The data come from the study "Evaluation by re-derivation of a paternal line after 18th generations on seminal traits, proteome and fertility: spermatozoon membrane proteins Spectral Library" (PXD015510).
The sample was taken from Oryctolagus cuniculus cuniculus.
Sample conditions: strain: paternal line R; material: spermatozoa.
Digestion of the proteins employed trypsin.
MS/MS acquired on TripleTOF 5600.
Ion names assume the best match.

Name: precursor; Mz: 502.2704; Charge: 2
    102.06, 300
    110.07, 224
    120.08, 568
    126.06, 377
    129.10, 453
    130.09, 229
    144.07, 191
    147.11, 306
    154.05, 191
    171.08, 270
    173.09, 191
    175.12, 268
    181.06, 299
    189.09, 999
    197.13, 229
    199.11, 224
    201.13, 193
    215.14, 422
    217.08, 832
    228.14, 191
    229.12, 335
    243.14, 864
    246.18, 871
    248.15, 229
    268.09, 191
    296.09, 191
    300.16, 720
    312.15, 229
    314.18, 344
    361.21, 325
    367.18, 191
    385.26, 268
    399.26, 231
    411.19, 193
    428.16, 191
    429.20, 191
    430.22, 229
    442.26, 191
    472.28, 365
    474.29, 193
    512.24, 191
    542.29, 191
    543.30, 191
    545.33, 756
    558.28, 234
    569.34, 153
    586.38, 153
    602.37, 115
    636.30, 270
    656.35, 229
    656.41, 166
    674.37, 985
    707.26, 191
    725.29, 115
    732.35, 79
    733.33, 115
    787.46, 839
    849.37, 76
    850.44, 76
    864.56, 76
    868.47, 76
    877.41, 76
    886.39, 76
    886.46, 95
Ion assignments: 102.06 (immonium E) | 129.10 (y1-H2O) | 130.09 (y1-NH3) | 147.11 (y1) | 189.09 (a2) | 217.08 (b2) | 246.18 (y2) | 300.16 (internal AID) | 312.15 (b3-H2O) | 361.21 (y3) | 429.20 (internal EAID) | 474.29 (y4) | 512.24 (b5-H2O) | 545.33 (y5) | 656.35 (y6-H2O) | 674.37 (y6) | 787.46 (y7)
Sequences that fit: {"SELEAIDVK": "very high, 99%"}
Mods: none; Elemental formula: C43H74N10O17; Monoisotopic mass: 1002.5233 Da; Explained intensity: 45%; Bond coverage: 7 of 8; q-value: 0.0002; Protein match: Dynein axonemal heavy chain 17 (DNAH17, A0A5F9D8M1); Organism: Oryctolagus cuniculus; Precursor neutral mass: 1002.526 Da